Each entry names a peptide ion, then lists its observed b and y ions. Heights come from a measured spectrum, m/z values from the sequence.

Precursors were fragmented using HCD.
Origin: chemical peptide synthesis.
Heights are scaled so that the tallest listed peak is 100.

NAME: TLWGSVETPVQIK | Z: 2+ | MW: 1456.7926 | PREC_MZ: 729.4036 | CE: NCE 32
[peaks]
ion 147.113: 13 <y1>
ion 215.139: 39 <b2>
ion 260.197: 14 <y2>
ion 388.255: 20 <y3>
ion 401.218: 8 <b3>
ion 457.271: 1 <y8(2+)>
ion 458.240: 20 <b4>
ion 487.324: 4 <y4>
ion 545.272: 4 <b5>
ion 584.377: 100 <y5>
ion 622.338: 7 <y11(2+)>
ion 644.340: 1 <b6>
ion 685.424: 56 <y6>
ion 773.383: 1 <b7>
ion 814.467: 59 <y7>
ion 874.430: 1 <b8>
ion 913.535: 31 <y8>
ion 1000.567: 36 <y9>
ion 1057.589: 88 <y10>
ion 1243.668: 32 <y11>

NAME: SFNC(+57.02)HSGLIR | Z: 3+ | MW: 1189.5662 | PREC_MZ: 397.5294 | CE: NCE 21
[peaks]
ion 175.119: 2 <y1>
ion 235.108: 10 <b2>
ion 288.203: 3 <y2>
ion 323.624: 1 <b5(2+)>
ion 341.703: 7 <y6(2+)>
ion 401.287: 1 <y3>
ion 421.719: 11 <y7(2+)>
ion 458.309: 3 <y4>
ion 478.740: 100 <y8(2+)>
ion 545.341: 8 <y5>
ion 552.274: 22 <y9(2+)>
ion 682.399: 8 <y6>

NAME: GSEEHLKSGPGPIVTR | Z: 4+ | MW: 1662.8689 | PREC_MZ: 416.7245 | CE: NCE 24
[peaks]
ion 145.061: 5 <b2>
ion 175.119: 6 <y1>
ion 188.121: 3 <y3(2+)>
ion 276.167: 21 <y2>
ion 293.190: 16 <y5(2+)>
ion 360.509: 2 <b11(3+)>
ion 370.227: 1 <y7(2+)>
ion 375.235: 81 <y3>
ion 392.860: 1 <b12(3+)>
ion 421.251: 3 <y12(3+)>
ion 463.222: 2 <b9(2+)>
ion 464.265: 3 <y13(3+)>
ion 488.319: 30 <y4>
ion 507.279: 16 <y14(3+)>
ion 511.749: 8 <b10(2+)>
ion 536.290: 6 <y15(3+)>
ion 540.259: 100 <b11(2+)>
ion 562.843: 2 <y11(2+)>
ion 585.372: 3 <y5>
ion 588.786: 12 <b12(2+)>
ion 642.393: 2 <y6>
ion 645.328: 12 <b13(2+)>
ion 653.289: 4 <b6>